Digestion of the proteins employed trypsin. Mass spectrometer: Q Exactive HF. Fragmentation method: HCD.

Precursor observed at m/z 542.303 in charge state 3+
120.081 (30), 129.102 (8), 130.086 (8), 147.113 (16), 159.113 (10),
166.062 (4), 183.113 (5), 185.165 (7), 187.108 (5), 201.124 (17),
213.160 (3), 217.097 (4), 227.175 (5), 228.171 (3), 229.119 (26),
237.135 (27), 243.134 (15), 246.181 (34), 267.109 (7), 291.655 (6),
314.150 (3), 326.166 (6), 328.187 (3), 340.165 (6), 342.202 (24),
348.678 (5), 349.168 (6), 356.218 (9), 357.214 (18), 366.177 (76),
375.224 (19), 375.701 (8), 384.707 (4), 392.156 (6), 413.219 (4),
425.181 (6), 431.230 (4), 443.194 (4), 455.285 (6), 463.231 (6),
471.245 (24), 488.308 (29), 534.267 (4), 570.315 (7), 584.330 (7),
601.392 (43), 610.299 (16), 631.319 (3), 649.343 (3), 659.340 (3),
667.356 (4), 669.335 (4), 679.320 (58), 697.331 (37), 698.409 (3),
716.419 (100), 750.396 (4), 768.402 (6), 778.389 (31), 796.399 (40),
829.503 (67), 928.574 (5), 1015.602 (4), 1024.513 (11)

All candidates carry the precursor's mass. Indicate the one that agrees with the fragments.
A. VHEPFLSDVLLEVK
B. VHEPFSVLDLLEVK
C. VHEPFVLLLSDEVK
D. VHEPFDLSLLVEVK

B, VHEPFSVLDLLEVK. For the b and y ions, the match counts are 11 for A, 17 for B, 8 for C and 8 for D.

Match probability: 0.99
Ion assignments:
147.113: y(1)
246.181: y(2)
375.224: y(3)
488.308: y(4)
601.392: y(5)
716.419: y(6)
829.503: y(7)
928.574: y(8)
1015.602: y(9)
237.135: b(2)
366.177: b(3)
463.231: b(4)
610.299: b(5)
697.331: b(6)
349.168: b(6)^2
796.399: b(7)
1024.513: b(9)
129.102: y(1)-18
130.086: y(1)-17
228.171: y(2)-18
357.214: y(3)-18
698.409: y(6)-18
679.320: b(6)-18
340.165: b(6)-18^2
778.389: b(7)-18
669.335: a(6)
768.402: a(7)
159.113: SV-28 internal
185.165: VL-28 internal
187.108: SV internal
201.124: LD-28 internal
213.160: VL internal
227.175: LL internal
229.119: LD internal
243.134: LE internal
267.109: HE internal
328.187: VLD internal
342.202: LDL internal
356.218: LLE internal
431.230: PFSV internal
455.285: LDLL internal
471.245: DLLE internal
659.340: PFSVLD internal
120.081: imm F